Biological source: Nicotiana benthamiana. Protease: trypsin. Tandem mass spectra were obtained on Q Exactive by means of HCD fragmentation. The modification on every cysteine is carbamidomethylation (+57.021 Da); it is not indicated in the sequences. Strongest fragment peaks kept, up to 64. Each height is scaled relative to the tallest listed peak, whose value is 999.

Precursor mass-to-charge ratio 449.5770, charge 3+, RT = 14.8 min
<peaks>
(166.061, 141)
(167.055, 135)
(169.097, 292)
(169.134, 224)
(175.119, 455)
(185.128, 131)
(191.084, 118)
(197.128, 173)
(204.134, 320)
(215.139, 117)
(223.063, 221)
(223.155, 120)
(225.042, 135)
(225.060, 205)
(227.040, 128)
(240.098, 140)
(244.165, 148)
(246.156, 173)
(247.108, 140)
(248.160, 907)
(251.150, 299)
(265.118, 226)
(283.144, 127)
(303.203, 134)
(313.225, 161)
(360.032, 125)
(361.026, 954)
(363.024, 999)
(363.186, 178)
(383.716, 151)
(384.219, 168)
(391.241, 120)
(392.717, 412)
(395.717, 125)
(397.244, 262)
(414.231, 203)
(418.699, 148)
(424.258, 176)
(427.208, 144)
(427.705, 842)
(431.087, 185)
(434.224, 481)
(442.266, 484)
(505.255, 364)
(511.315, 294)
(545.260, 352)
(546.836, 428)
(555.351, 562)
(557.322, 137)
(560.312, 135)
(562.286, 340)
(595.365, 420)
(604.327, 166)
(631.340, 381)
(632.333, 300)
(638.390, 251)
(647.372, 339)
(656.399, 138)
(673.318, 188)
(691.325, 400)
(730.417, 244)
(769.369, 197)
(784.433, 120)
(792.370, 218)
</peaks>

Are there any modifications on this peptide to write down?
No, none to report.

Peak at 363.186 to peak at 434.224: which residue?
Subtraction gives 71.038, which matches the residue mass of alanine (A) (71.037).

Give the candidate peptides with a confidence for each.
KAIELTEQADTK, almost certain, 99%

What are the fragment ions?
248.160 y2+ | 313.225 b3+ | 363.186 y3+ | 384.219 b7-H2O++ | 424.258 b4-H2O+ | 434.224 y4+ | 442.266 b4+ | 545.260 y5-NH3+ | 555.351 b5+ | 562.286 y5+ | 638.390 b6-H2O+ | 656.399 b6+ | 673.318 y6-H2O+ | 691.325 y6+ | 792.370 y7+

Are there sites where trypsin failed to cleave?
The chain stayed uncut after K1, which makes 1.

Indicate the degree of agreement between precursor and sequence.
The calculated value is m/z 449.5769, and the resulting error is +0.2 ppm.

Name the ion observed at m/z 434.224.
Peak m/z 434.224 -> y4+: the last 4 residues (ADTK), charge 1+.